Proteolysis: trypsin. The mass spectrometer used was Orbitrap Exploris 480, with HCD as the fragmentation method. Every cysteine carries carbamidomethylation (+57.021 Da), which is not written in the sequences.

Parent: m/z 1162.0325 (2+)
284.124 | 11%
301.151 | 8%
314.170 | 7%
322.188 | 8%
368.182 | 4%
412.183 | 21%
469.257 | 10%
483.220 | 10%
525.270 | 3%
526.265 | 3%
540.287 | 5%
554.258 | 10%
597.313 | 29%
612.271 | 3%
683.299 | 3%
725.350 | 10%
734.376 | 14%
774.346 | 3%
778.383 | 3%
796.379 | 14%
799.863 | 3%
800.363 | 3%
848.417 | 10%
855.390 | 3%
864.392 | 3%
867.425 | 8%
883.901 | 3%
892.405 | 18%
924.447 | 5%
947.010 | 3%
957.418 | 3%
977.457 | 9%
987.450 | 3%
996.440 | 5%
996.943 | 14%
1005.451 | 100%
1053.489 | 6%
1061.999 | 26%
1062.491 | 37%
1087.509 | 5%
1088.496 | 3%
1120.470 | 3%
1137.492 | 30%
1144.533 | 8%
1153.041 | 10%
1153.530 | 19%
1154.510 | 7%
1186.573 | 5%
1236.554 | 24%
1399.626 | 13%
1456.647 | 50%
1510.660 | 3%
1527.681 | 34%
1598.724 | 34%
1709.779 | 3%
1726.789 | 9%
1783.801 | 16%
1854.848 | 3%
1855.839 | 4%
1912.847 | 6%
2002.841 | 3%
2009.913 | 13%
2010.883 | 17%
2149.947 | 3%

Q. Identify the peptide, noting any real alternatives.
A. AELPEGQAAGYVCENHGAFFR
Estimated probability: 99%
Could also be: none

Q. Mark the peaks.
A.
- internal PEG, 284.124
- b3, 314.170
- y2, 322.188
- internal PEGQ, 412.183
- y3, 469.257
- internal PEGQA, 483.220
- y4, 540.287
- internal PEGQAA, 554.258
- y5, 597.313
- b7, 725.350
- y6, 734.376
- b8-H2O, 778.383
- b8, 796.379
- y14++, 799.863
- y14++ isotope, 800.363
- y7, 848.417
- y15-NH3++, 855.390
- b9, 867.425
- y16-NH3++, 883.901
- b10, 924.447
- y8, 977.457
- y18-H2O++, 996.440
- y18-NH3++, 996.943
- y18++, 1005.451
- y19-NH3++, 1053.489
- y19++, 1061.999
- b11, 1087.509
- y9-NH3, 1120.470
- y9, 1137.492
- precursor-H2O++, 1153.041
- precursor-NH3++, 1153.530
- b12, 1186.573
- y10, 1236.554
- y11, 1399.626
- y12, 1456.647
- y13-NH3, 1510.660
- y13, 1527.681
- y14, 1598.724
- y15, 1726.789
- y17, 1912.847
- y18, 2009.913

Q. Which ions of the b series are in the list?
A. b3, b7, b8, b9, b10, b11 and b12.